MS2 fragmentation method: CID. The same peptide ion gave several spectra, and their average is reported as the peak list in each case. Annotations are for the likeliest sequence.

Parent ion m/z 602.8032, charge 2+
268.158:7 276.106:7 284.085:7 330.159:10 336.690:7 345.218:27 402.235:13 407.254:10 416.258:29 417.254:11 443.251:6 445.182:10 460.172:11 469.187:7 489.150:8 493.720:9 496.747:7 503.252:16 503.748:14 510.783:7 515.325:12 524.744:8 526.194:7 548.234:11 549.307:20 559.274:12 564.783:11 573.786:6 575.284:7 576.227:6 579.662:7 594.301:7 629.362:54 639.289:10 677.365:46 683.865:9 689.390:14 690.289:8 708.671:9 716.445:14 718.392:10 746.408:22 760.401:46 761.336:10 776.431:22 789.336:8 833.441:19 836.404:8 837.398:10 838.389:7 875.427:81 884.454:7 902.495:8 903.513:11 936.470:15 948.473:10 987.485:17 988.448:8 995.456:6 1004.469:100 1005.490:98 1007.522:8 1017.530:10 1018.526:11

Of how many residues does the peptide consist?
11 residues in total.

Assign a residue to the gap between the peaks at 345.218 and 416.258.
A residue mass of 71.037, that of alanine (A), matches the observed gap of 71.040.

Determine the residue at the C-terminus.
Residue: arginine (R).

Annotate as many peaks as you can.
- y3+ +GLR, 345.218
- y4+ +A, 416.258
- y5+ +V, 515.325
- y6+ +N, 629.362
- y7+ +M, 760.401
- y8+ +D, 875.427
- y9+ +E, 1004.469
- y10++ +L, 559.274
- b3+ +SLE, 330.159
- b4+ +D, 445.182
- b5+ +M, 576.227
- b7+ +NV, 789.336
- y9-H2O++, 493.720
- a5+, 548.234
- a7+, 761.336
- internal DMNV, 460.172

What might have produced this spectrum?
SLEDMNVAGLR (0.99)